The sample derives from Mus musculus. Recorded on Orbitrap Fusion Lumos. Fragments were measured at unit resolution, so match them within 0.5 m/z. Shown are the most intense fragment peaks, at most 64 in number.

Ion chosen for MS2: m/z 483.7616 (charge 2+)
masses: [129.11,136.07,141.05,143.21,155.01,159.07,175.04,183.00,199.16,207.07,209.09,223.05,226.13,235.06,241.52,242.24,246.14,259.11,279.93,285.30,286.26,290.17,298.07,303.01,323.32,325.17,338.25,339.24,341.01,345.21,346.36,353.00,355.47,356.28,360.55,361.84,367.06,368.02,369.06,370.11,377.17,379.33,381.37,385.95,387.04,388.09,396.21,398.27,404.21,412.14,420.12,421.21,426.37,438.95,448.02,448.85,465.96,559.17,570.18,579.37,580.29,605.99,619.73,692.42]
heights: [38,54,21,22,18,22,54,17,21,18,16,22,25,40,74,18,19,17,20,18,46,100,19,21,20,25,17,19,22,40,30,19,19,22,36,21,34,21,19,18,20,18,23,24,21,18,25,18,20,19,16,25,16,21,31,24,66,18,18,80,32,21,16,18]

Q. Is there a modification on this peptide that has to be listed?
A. Yes (ammonia loss on the N-terminus).

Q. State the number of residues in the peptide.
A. The peptide is 8 residues long.

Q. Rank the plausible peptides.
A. [Ammonia-loss]-QYLPHVAR
Probability: 98%

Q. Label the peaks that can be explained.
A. 136.07 -> immonium Y, 175.04 -> y1, 241.52 -> y4++, 246.14 -> y2, 290.17 -> y5++, 345.21 -> y3, 579.37 -> y5, 580.29 -> y5 isotope, 692.42 -> y6

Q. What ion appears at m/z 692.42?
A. m/z 692.42 is due to y6, that is, the last 6 residues (LPHVAR), charge 1+.